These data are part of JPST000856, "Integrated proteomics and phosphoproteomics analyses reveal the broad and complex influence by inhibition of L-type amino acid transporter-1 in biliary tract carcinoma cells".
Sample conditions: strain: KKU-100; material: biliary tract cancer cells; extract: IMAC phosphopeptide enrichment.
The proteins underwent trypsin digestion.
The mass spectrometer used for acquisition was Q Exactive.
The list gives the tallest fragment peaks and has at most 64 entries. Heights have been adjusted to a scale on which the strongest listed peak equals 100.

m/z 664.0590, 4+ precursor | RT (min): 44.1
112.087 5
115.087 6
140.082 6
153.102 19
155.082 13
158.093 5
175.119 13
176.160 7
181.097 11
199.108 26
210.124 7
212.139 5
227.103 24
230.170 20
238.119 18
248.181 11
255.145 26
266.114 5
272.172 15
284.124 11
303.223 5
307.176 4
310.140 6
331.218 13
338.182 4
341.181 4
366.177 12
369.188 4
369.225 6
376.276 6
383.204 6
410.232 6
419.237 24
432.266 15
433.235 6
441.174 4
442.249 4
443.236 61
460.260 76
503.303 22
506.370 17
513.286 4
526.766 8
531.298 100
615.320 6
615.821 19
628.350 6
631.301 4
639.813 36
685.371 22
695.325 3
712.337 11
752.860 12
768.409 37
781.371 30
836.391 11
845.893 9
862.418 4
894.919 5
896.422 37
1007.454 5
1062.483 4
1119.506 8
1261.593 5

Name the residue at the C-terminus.
The residue is arginine (R).

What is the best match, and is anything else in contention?
1) [+229.1629]-TEAPGT[+79.9663]PEGPEPERPSPGDGNPR 99%

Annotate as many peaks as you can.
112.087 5 imm R-NH3
115.087 6 unassigned
140.082 6 unassigned
153.102 19 unassigned
155.082 13 PG internal
158.093 5 y1-NH3
175.119 13 y1
176.160 7 unassigned
181.097 11 unassigned
199.108 26 PE-CO internal
210.124 7 unassigned
212.139 5 unassigned
227.103 24 PE internal
230.170 20 tag ion
238.119 18 unassigned
248.181 11 unassigned
255.145 26 y2-NH3
266.114 5 PEG-H2O internal
272.172 15 y2
284.124 11 PEG internal
303.223 5 a1
307.176 4 unassigned
310.140 6 unassigned
331.218 13 b1
338.182 4 unassigned
341.181 4 unassigned
366.177 12 unassigned
369.188 4 y3-NH3
369.225 6 unassigned
376.276 6 unassigned
383.204 6 PER internal
410.232 6 unassigned
419.237 24 unassigned
432.266 15 a2
433.235 6 unassigned
441.174 4 PGDGN internal
442.249 4 b2-H2O
443.236 61 y4
460.260 76 b2
503.303 22 a3
506.370 17 unassigned
513.286 4 b3-H2O
526.766 8 y10(2+)
531.298 100 b3
615.320 6 unassigned
615.821 19 unassigned
628.350 6 b4
631.301 4 y12-NH3(2+)
639.813 36 y12(2+)
685.371 22 b5
695.325 3 y13-H2O(2+)
712.337 11 y7
752.860 12 y14(2+)
768.409 37 b6-H3PO4
781.371 30 y15(2+)
836.391 11 unassigned
845.893 9 y16(2+)
862.418 4 unassigned
894.919 5 unassigned
896.422 37 y9
1007.454 5 unassigned
1062.483 4 unassigned
1119.506 8 unassigned
1261.593 5 y12-NH3

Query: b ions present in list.
b1, b2, b3, b4 and b5.

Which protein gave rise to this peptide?
Solute carrier family 12 member 7 (SLC12A7, Q9Y666), residues 25 to 47.

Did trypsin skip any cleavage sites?
Zero.